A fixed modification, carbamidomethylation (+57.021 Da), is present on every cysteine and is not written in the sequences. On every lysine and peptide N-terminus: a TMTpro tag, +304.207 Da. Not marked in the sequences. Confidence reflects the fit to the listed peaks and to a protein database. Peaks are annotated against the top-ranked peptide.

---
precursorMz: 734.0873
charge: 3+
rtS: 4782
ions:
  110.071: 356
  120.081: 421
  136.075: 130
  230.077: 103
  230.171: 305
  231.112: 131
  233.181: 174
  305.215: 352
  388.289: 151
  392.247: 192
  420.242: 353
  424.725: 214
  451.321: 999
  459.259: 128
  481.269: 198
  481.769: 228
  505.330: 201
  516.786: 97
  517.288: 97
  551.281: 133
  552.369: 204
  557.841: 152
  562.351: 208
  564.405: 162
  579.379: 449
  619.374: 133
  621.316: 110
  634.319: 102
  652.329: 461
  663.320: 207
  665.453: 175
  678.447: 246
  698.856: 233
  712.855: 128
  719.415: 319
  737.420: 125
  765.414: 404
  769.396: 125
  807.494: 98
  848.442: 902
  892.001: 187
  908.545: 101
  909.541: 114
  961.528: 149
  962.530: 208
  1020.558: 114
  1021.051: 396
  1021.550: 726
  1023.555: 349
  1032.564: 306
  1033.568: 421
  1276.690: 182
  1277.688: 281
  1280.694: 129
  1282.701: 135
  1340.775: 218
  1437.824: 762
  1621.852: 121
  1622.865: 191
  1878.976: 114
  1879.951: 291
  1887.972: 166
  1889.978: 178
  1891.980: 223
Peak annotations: y(1) at 451.321; y(2) at 579.379; y(3) at 678.447; y(4) at 807.494; y(5) at 908.545; b(1) at 392.247; b(2) at 505.330; b(3) at 619.374; b(5) at 848.442; b(6) at 961.528; b(7) at 1032.564; y(2)-NH3 at 562.351; imm. F at 120.081; tag ion at 305.215; y(5) M+1 at 909.541
Interpretation: SINDNIAIFTEVQK
Conf.: high
PTMs: only the fixed ones | Theoretical neutral mass: 2199.2396 Da | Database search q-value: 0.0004 | Source protein: Cytoskeleton-associated protein 4 (CKAP4, Q07065) | Location: 247-260 | Taxon: Homo sapiens | Neutral mass: 2199.240 Da | Residues whose order the peaks leave open: D4-N5, I8-F9

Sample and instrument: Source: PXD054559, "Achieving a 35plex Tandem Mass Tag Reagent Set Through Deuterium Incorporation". organism=Homo sapiens. The sample: material: cells. Proteins were cut into peptides with trypsin. Method used for fragmentation: HCD.